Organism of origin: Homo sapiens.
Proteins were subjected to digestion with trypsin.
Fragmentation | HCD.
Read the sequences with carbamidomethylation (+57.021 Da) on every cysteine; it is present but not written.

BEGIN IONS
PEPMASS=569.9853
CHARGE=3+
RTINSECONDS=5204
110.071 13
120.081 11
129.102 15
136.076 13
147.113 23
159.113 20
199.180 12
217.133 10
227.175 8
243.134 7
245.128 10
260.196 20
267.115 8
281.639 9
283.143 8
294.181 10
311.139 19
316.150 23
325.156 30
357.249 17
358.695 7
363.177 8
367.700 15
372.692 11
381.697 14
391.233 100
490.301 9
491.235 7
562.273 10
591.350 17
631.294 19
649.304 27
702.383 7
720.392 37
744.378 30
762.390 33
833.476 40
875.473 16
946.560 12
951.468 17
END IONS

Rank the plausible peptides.
PQHQASIILETVPFK (99%)

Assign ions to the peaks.
110.071 imm(H), 120.081 imm(F), 129.102 y1-H2O, 147.113 y1, 199.180 internal II-CO, 217.133 internal PF-CO, 227.175 internal II, 243.134 internal LE, 245.128 internal PF, 281.639 b5(2+), 294.181 y2, 316.150 b6-H2O(2+), 325.156 b6(2+), 363.177 b3, 372.692 b7-H2O(2+), 381.697 b7(2+), 391.233 y3, 490.301 y4, 491.235 b4, 562.273 b5, 591.350 y5, 631.294 b6-H2O, 649.304 b6, 702.383 y6-H2O, 720.392 y6, 744.378 b7-H2O, 762.390 b7, 833.476 y7, 875.473 b8, 946.560 y8

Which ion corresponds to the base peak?
m/z 391.233: y3, the last 3 residues (PFK), charge 1+.

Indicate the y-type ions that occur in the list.
y1, y2, y3, y4, y5, y6, y7 and y8.